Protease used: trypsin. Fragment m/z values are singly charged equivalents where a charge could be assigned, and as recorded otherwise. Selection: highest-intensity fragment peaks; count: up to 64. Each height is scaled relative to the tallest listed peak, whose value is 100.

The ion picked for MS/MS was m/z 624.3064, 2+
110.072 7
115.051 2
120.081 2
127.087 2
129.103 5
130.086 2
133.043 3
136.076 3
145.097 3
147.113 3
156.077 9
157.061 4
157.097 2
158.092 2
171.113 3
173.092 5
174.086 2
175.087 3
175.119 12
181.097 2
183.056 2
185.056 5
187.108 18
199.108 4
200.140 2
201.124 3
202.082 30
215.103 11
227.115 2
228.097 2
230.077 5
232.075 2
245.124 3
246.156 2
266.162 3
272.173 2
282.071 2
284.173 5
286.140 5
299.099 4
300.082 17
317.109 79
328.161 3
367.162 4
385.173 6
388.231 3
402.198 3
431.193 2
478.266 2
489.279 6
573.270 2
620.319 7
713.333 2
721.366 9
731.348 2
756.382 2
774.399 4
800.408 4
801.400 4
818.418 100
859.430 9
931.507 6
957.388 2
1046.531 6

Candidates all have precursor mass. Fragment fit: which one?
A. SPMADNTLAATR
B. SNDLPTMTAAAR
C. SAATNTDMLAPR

B

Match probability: 0.99
Fragment matches:
145.097: internal TA-CO
158.092: y1-NH3+
171.113: internal PT-CO
173.092: internal TA
174.086: a2+
175.119: y1+
181.097: internal PT-H2O
185.056: b2-NH3+
199.108: internal PT
202.082: b2+
230.077: internal ND
246.156: y2+
299.099: b3-H2O+
300.082: b3-NH3+
317.109: b3+
388.231: y4+
431.193: internal PTMT
489.279: y5+
573.270: internal PTMTAA
620.319: y6+
721.366: y7+
800.408: y8-H2O+
801.400: y8-NH3+
818.418: y8+
931.507: y9+
1046.531: y10+